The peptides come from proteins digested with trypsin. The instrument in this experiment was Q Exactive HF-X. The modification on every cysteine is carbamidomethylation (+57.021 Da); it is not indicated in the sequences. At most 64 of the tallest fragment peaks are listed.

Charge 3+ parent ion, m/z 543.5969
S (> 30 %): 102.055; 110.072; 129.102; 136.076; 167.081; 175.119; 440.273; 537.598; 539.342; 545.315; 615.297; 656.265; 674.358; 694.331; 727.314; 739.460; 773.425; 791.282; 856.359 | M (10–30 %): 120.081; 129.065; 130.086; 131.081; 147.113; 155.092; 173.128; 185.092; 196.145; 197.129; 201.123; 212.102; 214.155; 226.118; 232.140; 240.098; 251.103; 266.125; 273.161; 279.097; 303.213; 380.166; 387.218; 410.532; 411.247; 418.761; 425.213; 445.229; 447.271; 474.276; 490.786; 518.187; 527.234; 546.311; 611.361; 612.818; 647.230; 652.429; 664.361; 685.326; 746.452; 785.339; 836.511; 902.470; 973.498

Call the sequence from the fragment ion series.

The precursor's neutral mass is 1627.769 Da, given m/z 543.5969 and charge 3+.

y ladder from the C-terminus, baseline water + proton = 19.018:
y1 175.119: +156.101 = R
y2 232.140: +57.021 = G
y4 474.276: +242.136 = possibly E + L/I, or K + N (order not shown)
y5 545.315: +71.039 = A
y6 674.358: +129.043 = E
y7 773.425: +99.067 = V
y8 902.470: +129.045 = E
y9 973.498: +71.028 = A
Intact peptide (MH+) less the final y ion: 655.28 = residues not identified by this step

b series, read from the N-terminus, starting from a proton (1.007):
b2 266.125: +265.118 = possibly H + Q (order not shown)
b3 380.166: +114.041 = N
b4 527.234: +147.068 = F
b6 727.314: +200.080 = possibly A + E (order not shown)
b7 856.359: +129.045 = E

Given the precursor mass, the b ion at 527.234 and the y ion at 973.498 break bonds that are 129.05 apart: E

So far the sequence reads {265.118}NFEAEVEA{242.136}GR, with masses in place of the unread parts.

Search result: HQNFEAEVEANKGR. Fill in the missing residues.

- HQ: calculated 265.117, observed 265.118
- NK: calculated 242.138, observed 242.136
The peptide's calculated mass is 1627.770 Da.

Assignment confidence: 0.99
Identified fragments: [(102.055, "immonium E"), (110.072, "immonium H"), (120.081, "immonium F"), (175.119, "y1"), (232.140, "y2"), (266.125, "b2"), (273.161, "y5^2"), (380.166, "b3"), (387.218, "y7^2"), (474.276, "y4"), (527.234, "b4"), (537.598, "parent-H2O^3"), (545.315, "y5"), (674.358, "y6"), (727.314, "b6"), (773.425, "y7"), (856.359, "b7"), (902.470, "y8"), (973.498, "y9")]